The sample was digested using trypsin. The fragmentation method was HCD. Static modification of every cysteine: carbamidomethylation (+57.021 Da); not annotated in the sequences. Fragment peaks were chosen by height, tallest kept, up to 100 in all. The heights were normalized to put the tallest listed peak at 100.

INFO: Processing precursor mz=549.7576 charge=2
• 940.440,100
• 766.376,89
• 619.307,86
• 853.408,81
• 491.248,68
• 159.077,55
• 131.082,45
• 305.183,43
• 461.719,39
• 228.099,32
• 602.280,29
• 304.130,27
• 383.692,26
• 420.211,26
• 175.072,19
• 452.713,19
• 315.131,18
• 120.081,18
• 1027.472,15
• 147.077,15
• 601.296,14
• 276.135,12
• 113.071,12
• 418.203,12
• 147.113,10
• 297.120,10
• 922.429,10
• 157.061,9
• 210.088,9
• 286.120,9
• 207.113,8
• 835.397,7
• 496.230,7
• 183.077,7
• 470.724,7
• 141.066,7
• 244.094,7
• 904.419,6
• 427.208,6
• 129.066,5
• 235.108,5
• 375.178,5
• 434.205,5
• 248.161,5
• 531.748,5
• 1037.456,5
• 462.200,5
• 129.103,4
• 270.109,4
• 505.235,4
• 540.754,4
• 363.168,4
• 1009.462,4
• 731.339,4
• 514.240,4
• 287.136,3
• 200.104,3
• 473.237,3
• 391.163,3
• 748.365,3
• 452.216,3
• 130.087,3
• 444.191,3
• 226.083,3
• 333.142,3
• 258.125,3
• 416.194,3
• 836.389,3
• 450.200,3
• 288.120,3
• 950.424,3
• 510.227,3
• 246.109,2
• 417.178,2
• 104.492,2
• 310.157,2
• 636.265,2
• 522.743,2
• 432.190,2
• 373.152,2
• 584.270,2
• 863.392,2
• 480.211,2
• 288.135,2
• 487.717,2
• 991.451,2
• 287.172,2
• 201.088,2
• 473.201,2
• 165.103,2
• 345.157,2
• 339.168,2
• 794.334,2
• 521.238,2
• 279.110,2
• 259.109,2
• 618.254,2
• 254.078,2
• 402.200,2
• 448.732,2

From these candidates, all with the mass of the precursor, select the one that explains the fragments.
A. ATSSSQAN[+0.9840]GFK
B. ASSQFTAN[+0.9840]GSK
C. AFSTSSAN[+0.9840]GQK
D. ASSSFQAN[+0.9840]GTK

Candidate D, ASSSFQAN[+0.9840]GTK. Counting the matched b and y ions gives 3 for A, 10 for B, 3 for C and 20 for D.

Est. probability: 99%
Fragment ions: y9 at 940.44, y7 at 766.38, y6 at 619.31, y8 at 853.41, y5 at 491.25, b2 at 159.08, a2 at 131.08, y3 at 305.18, y9-18(2+) at 461.72, b3-18 at 228.10, y6-17 at 602.28, y7(2+) at 383.69, y4 at 420.21, int(SS) at 175.07, b4-18 at 315.13, immonium F at 120.08, y10 at 1027.47, int(SS-28) at 147.08, y6-18 at 601.30, int(FQ) at 276.14, y8-18(2+) at 418.20, y1 at 147.11, y9-18 at 922.43, int(SS-18) at 157.06, int(SF-28) at 207.11, y8-18 at 835.40, y9(2+) at 470.72, b2-18 at 141.07, int(AN[+0.9840]G) at 244.09, y8(2+) at 427.21, int(SF) at 235.11, y7-17(2+) at 375.18, int(SFQA) at 434.21, y2 at 248.16, b5-18 at 462.20, y1-18 at 129.10, y10-18(2+) at 505.24, precursor-18(2+) at 540.75, int(SFQ) at 363.17, y10-18 at 1009.46, y10(2+) at 514.24, int(QA) at 200.10, y5-18 at 473.24, y7-18 at 748.37, a5 at 452.22, y1-17 at 130.09, b4 at 333.14, y8-17 at 836.39, int(SSFQ) at 450.20, b3 at 246.11, y6(2+) at 310.16, b5 at 480.21, y3-18 at 287.17, int(SFQ-18) at 345.16, b8 at 794.33, y4-18 at 402.20